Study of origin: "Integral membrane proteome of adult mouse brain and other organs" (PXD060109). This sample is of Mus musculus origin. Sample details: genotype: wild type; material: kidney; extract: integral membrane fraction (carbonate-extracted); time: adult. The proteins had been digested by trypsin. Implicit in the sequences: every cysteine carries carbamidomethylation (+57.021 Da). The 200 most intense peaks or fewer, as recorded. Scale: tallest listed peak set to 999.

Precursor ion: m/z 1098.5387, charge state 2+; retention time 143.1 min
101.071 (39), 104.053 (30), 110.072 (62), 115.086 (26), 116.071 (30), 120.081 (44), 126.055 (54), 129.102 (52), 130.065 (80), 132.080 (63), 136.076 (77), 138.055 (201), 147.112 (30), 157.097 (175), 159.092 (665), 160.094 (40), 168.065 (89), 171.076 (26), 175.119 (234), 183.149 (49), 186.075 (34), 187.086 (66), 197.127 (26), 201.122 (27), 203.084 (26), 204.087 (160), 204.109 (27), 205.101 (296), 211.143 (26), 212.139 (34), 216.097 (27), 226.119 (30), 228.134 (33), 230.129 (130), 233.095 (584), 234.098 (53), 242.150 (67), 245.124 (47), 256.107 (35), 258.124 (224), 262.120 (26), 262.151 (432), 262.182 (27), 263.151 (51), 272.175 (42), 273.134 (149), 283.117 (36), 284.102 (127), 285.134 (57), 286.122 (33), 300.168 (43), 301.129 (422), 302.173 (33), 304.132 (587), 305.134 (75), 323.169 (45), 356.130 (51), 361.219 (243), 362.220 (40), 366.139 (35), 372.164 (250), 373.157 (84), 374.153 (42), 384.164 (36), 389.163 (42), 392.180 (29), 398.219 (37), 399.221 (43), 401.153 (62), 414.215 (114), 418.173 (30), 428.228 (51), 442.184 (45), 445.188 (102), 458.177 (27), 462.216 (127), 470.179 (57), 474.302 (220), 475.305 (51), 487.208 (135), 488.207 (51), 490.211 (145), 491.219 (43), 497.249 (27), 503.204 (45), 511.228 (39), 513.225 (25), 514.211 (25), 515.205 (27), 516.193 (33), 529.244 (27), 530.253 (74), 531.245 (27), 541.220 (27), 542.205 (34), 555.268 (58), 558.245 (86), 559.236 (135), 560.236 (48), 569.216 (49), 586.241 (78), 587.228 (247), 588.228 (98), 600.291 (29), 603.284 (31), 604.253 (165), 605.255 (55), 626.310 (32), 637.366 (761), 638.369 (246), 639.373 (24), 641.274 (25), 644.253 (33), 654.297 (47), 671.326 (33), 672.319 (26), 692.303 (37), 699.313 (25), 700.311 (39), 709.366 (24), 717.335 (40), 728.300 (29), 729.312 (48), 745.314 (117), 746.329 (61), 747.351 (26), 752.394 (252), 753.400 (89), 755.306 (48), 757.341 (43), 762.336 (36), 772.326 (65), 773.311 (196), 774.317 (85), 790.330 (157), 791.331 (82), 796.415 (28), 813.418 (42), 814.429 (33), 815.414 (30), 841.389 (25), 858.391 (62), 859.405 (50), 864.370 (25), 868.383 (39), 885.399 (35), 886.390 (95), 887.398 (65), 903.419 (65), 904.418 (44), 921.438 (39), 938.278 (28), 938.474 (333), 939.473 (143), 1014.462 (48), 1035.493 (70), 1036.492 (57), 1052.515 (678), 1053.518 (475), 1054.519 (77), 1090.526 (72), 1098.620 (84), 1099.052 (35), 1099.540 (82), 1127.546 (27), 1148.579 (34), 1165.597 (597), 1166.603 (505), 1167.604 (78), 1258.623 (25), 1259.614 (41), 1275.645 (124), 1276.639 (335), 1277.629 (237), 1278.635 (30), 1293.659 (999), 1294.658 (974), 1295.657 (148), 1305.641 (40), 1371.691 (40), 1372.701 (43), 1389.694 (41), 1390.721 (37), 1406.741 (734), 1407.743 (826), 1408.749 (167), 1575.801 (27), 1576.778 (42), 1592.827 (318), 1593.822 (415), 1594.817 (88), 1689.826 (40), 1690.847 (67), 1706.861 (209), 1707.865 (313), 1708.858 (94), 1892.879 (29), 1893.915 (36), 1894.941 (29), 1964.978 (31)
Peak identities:
  1293.66 y10
  1294.66 y10 13C
  1407.74 y11 13C
  637.37 y5
  1406.74 y11
  1052.52 y8
  159.09 W immonium
  1165.60 y9
  304.13 b3
  233.10 b2
  1166.60 y9 13C
  1053.52 y8 13C
  262.15 y2
  301.13 int(WN)
  1593.82 y12 13C
  1276.64 y10-NH3
  938.47 y7
  1592.83 y12
  1707.87 y13 13C
  205.10 a2
  752.39 y6
  372.16 int(AWN)
  587.23 b5-NH3
  638.37 y5 13C
  361.22 y3
  175.12 y1
  258.12 int(AW)
  474.30 y4
  1706.86 y13
  773.31 b6-NH3
  1408.75 y11 13C2
  604.25 b5
  790.33 b6
  273.13 int(WN-CO)
  1295.66 y10 13C2
  490.21 b4
  939.47 y7 13C
  487.21 int(WNW)
  230.13 int(AW-CO)
  462.22 a4
  1275.65 y10-H2O
  414.22 int(NWI)
  588.23 b5-NH3 13C
  886.39 b7-NH3
  1708.86 y13 13C2
  753.40 y6 13C
  1594.82 y12 13C2
  558.25 int(AWNW)
  774.32 b6-NH3 13C
  791.33 b6 13C
  586.24 b5-H2O
  1167.60 y9 13C2
  136.08 Y immonium
  1054.52 y8 13C2
  305.13 b3 13C
  1035.49 y8-NH3
  242.15 int(IQ)
  772.33 b6-H2O
  887.40 b7-NH3 13C
  903.42 b7
  1036.49 y8-NH3 13C
  605.26 b5 13C
  234.10 b2 13C
  488.21 int(WNW) 13C
  263.15 y2 13C
  475.31 y4 13C
  428.23 int(WIQ)
  245.12 y2-NH3
  503.20 int(MAWN)
  904.42 b7 13C
  491.22 b4 13C
  300.17 int(WI)
  272.18 int(WI-CO)
  389.16 int(MAW)
  160.09 W immonium 13C
  1689.83 y13-NH3
  362.22 y3 13C
  921.44 y7-NH3
  101.07 Q immonium
  762.34 a6
  885.40 b7-H2O
  1148.58 y9-NH3
  228.13 int(LN)
  286.12 b3-H2O
  104.05 M immonium
  600.29 int(WNWI)
  392.18 int(DYL)
  529.24 int(LNWD)
  1575.80 y12-NH3
  203.08 int(MA)
  639.37 y5 13C2
Top candidate: TMAWNWIQLNWDYLVSR
Confidence: confident
Modified residues: none | Chemical formula: C103H146N26O26S | Calculated mass: 2195.0622 Da | Precursor mass error: +0.3 ppm | Matched intensity: 77% | Bonds covered: 15 of 16 | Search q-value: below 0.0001 | Source protein: Glutamyl aminopeptidase (Enpep, P16406) | Observed mass: 2195.063 Da | Residues the ladder does not order: T1-M2